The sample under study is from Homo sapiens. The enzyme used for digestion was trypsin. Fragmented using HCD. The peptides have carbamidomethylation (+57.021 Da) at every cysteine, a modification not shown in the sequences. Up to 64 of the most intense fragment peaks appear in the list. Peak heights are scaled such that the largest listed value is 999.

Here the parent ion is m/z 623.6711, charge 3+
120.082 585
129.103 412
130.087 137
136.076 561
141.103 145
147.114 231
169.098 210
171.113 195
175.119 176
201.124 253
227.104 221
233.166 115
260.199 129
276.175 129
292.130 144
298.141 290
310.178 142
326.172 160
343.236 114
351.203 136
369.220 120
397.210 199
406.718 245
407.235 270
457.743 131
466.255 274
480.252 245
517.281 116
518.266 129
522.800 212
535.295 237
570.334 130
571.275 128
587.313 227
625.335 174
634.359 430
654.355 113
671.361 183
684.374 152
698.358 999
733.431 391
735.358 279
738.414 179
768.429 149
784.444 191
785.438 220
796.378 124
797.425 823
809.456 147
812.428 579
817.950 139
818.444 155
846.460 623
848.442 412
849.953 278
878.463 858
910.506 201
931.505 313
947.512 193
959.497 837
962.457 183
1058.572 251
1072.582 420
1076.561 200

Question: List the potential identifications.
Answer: LGEDRIQFLVYQM[+15.9949]LK [0.99]

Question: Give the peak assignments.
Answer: y1 147.114, y2 260.199, y3 407.235, y4 535.295, y5 698.358, y6 797.425, y7 910.506, y12²⁺ 785.438, y13²⁺ 849.953, y14²⁺ 878.463, b2 171.113, b6 684.374, b7 812.428, b7²⁺ 406.718, b8 959.497, b8²⁺ 480.252, b9 1072.582, y1-H2O 129.103, y1-NH3 130.087, y3-CH4SO 343.236, y4-H2O 517.281, y4-NH3 518.266, y5-CH4SO 634.359, y6-CH4SO 733.431, y13-CH4SO²⁺ 817.950, y14-CH4SO²⁺ 846.460, a8 931.505, int(YQ) 292.130, imm F 120.082, imm Y 136.076, y13-CH4SO²⁺ 13C 818.444
Probable co-eluting peptide: APEVILNWM[+15.9949]R, 2+, precursor 622.83. Ions: b2 169.098, y1 175.119, b3 298.141, b4 397.210, y6 848.442, y7 947.512, y8 1076.561